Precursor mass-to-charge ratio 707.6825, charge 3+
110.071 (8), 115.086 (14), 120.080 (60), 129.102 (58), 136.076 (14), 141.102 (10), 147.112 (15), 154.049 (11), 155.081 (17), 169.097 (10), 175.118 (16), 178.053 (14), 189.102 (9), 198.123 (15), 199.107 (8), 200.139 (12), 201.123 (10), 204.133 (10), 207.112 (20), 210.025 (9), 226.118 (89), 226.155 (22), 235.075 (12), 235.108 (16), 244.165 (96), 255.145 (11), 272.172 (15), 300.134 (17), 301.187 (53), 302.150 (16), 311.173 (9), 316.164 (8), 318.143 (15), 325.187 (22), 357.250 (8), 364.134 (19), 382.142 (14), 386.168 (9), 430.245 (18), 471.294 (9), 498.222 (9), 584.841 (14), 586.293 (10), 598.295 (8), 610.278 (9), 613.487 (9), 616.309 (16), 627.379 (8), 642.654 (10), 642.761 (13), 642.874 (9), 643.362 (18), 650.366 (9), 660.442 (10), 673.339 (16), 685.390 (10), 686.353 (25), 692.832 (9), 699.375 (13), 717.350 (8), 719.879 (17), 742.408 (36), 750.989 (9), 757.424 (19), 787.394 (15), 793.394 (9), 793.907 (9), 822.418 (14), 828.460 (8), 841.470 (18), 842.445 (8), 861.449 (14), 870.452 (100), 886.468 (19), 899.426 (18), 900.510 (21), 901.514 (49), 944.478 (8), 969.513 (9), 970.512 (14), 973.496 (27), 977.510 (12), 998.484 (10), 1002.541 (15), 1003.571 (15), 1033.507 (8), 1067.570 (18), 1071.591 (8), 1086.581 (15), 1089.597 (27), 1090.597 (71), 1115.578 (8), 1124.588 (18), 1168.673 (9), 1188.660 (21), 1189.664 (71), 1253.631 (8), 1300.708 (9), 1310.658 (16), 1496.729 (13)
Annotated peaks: 147.112 [y1]; 244.165 [y2]; 357.250 [y3]; 471.294 [y4]; 742.408 [y6]; 841.470 [y7]; 970.512 [y8]; 1067.570 [y9]; 1124.588 [y10]; 1253.631 [y11]; 1310.658 [y12]; 719.879 [y13²⁺]; 870.452 [y16²⁺]; 235.108 [b2]; 382.142 [b3]; 129.102 [y1-H2O]; 226.155 [y2-H2O]; 861.449 [y16-H2O²⁺]; 318.143 [b3-CH4SO]; 364.134 [b3-H2O]; 207.112 [a2]; 302.150 [int PGF]; 325.187 [int NLP]; 386.168 [int D[Carbamidomethyl]VN]; 430.245 [int PGFK]; 498.222 [int PEVD[Carbamidomethyl]]; 616.309 [int PGFKGE]; 120.080 [immonium F]
ID: FSM[Oxidation]PGFKGEGPEVD[Carbamidomethyl]VNLPK 0.55

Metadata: The analysed material came from Mus musculus. Sample details: material: keratinocytes; genotype: Cre-inducible TurboID-MAP3K1 transgenic. The protein sample was treated with trypsin for digestion. Instrument: Orbitrap Eclipse (fragmentation by HCD).